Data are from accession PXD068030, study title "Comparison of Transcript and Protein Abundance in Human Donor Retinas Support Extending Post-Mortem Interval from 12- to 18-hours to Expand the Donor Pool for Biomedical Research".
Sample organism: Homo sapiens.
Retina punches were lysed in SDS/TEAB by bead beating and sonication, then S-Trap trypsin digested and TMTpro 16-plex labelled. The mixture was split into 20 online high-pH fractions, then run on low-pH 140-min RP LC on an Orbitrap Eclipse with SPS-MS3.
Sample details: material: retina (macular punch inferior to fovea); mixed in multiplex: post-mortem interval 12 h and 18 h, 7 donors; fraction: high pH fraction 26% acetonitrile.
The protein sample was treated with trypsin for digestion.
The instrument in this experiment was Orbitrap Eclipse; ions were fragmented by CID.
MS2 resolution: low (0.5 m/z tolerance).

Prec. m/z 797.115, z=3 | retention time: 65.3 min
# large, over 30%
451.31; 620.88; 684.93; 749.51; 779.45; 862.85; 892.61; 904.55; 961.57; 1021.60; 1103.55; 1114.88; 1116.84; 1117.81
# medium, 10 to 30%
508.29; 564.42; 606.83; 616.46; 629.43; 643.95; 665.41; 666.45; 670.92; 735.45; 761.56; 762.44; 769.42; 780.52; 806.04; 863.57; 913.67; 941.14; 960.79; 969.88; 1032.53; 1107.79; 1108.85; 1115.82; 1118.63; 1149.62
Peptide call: (+304.21)-AQSLQEAAHQELNTLK(+304.21)
Probability correct: 99%
Competing matches: none
Mods: a TMTpro tag on the N-terminus and a TMTpro tag on K16 | Elemental formula: C91[13C]14H175N25[15N]4O33 | Calculated mass: 2388.3258 Da | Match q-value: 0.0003 | Organism: Homo sapiens | Neutral mass: 2388.323 Da | Stretches of unproven order: A1-Q2, S3-E6
Annotated peaks:
451.31  y_1
564.42  y_2
665.41  y_3
779.45  y_4
892.61  y_5
1021.60  y_6
1149.62  y_7
643.95  y_8++
629.43  y_14+++
961.57  b_6
1032.53  b_7
1103.55  b_8
620.88  b_9++
684.93  b_10++
749.51  b_11++
806.04  b_12++
862.85  b_13++
913.67  b_14++
969.88  b_15++
762.44  y_4-NH3
904.55  b_14-H2O++
780.52  y_4 isotope